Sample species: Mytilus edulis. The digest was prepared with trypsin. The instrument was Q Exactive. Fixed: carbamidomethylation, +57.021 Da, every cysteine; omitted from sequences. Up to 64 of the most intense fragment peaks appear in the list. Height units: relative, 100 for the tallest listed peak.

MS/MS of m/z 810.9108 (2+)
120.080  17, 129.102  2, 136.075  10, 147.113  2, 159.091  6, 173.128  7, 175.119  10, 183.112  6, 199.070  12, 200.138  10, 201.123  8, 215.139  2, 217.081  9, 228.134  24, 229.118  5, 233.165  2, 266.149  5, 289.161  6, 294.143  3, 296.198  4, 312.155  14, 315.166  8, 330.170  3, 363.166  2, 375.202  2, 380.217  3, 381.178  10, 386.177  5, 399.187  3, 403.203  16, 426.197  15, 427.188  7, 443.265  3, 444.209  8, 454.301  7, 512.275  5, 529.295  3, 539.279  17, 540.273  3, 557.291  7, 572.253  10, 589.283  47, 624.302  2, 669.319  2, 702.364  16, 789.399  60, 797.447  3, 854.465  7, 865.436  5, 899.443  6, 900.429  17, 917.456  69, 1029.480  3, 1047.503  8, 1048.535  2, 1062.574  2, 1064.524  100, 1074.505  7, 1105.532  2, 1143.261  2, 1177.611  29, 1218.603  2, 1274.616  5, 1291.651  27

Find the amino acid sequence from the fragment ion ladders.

Neutral precursor mass: 1619.807 Da, from m/z 810.9108 at charge 2+.

y ladder (C-terminus first), start = water + proton (19.018):
y1 175.119: +156.101 = R
y2 289.161: +114.042 = N
y3 403.203: +114.042 = N
y4 589.283: +186.080 = W
y5 702.364: +113.081 = L/I
y6 789.399: +87.035 = S
y7 917.456: +128.057 = Q
y8 1064.524: +147.068 = F
y9 1177.611: +113.087 = L/I
y10 1291.651: +114.040 = N
Final y -> MH+: 329.16 = residues not identified by this step

Start at 1.007 (a proton) and follow the b series from the N-terminus:
b2 217.081: +216.074 = perhaps D + T, or E + S (order unknown)
b4 444.209: +227.128 = perhaps A + R, or L/I + N, or Q + V (order unknown)
b5 557.291: +113.082 = L/I
b? 1218.603: +661.312 = residues not identified by this step
Step from the last b ion to MH+ less water: 384.20 = residues not identified by this step

Between the cleavages of b 217.081 and y 1291.651, by the precursor mass: 113.09 = L/I

Partial sequence: {216.074}LNLFQSLWNNR. Read L as L or I.

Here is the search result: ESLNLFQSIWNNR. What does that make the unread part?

ES accounts for the 216.074 gap (calc. 216.075).
The peptide's calculated mass is 1619.806 Da.

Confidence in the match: very strong, 99%
Fragment ions: imm F (120.080) | imm W (159.091) | SL-CO internal (173.128) | y(1) (175.119) | SL-H2O internal (183.112) | b(2)-H2O (199.070) | LN-CO internal (200.138) | SL internal (201.123) | b(2) (217.081) | LN internal (228.134) | y(2) (289.161) | b(3)-H2O (312.155) | SLN internal (315.166) | FQS internal (363.166) | NLF internal (375.202) | y(3)-NH3 (386.177) | y(3) (403.203) | b(4)-H2O (426.197) | b(4) (444.209) | a(5) (529.295) | b(5)-H2O (539.279) | b(5) (557.291) | y(4)-NH3 (572.253) | y(4) (589.283) | y(5) (702.364) | y(6) (789.399) | y(7)-H2O (899.443) | y(7)-NH3 (900.429) | y(7) (917.456) | y(8)-NH3 (1047.503) | y(8) (1064.524) | y(9) (1177.611) | b(10) (1218.603) | y(10)-NH3 (1274.616) | y(10) (1291.651)